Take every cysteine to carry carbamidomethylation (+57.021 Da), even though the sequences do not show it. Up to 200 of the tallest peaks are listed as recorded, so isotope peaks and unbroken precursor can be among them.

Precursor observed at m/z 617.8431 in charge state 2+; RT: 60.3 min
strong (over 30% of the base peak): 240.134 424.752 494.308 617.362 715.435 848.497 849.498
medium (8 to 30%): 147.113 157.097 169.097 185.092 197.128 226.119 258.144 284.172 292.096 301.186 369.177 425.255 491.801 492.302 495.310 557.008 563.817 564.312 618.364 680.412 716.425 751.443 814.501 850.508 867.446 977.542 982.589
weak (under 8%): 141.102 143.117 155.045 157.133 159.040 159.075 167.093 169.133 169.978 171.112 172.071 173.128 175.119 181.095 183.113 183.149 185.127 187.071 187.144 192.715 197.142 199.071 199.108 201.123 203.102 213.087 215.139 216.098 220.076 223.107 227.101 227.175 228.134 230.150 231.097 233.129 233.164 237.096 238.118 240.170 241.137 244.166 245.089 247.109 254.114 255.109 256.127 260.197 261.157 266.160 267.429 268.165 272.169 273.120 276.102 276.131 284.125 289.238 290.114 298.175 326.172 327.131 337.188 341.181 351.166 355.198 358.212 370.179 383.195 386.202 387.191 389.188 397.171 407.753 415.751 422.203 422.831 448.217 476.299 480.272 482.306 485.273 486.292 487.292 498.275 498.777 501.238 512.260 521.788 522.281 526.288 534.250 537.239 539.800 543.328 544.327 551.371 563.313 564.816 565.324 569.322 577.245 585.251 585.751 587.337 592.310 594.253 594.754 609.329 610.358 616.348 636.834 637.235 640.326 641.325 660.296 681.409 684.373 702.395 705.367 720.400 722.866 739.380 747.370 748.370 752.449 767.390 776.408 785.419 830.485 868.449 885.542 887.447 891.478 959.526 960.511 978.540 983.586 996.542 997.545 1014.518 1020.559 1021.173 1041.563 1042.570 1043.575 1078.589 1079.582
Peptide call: [Carbamyl]-LTEPASVPIHK, probability 0.99
Modified residues: carbamylation on the N-terminus | Monoisotopic mass: 1233.6717 Da | Precursor mass error: -0.1 ppm | Cleavages seen: 8 of 10 | Protein: Rab3 GTPase-activating protein catalytic subunit (RAB3GAP1, Q15042) | Position in protein: 367-377 | Species: Homo sapiens | Stretches of unproven order: S6-V7, P8-I9
Annotation: 141.102 int. PA-CO | 147.113 y(1) | 157.097 b(1) | 159.075 int. AS | 169.097 int. PA | 169.133 int. VP-CO | 197.128 int. VP | 199.108 int. EP-CO | 203.102 int. TE-CO | 213.087 int. TE-H2O | 227.101 int. EP | 230.150 a(2) | 231.097 int. TE | 238.118 int. PAS-H2O | 240.134 b(2)-H2O | 241.137 b(2)-H2O 13C | 256.127 int. PAS | 258.144 b(2) | 266.160 y(2)-H2O | 284.172 y(2) | 355.198 int. PASV | 369.177 b(3)-H2O | 370.179 b(3)-H2O 13C | 387.191 b(3) | 415.751 y(8)-H2O++ | 424.752 y(8)++ | 425.255 y(8)++ 13C | 476.299 y(4)-H2O | 480.272 y(9)-H2O++ | 494.308 y(4) | 495.310 y(4) 13C | 539.800 y(10)++ | 609.329 prec-NH3++ | 680.412 y(6) | 681.409 y(6) 13C | 751.443 y(7) | 752.449 y(7) 13C | 830.485 y(8)-H2O | 848.497 y(8) | 849.498 y(8) 13C | 850.508 y(8) 13C2 | 959.526 y(9)-H2O | 960.511 y(9)-NH3 | 977.542 y(9) | 978.540 y(9) 13C | 1078.589 y(10)

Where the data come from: Origin (species): Homo sapiens. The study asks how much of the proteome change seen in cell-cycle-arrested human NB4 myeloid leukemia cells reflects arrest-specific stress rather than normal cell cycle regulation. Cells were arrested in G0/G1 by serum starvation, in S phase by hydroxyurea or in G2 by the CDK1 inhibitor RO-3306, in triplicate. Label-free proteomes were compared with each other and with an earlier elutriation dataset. Sample details: strain: NB4; material: cells; medium: RPMI-1640; method: label-free nanoLC-MS/MS, Q Exactive, Top10 HCD. Digestion enzyme: trypsin. Fragmentation by HCD.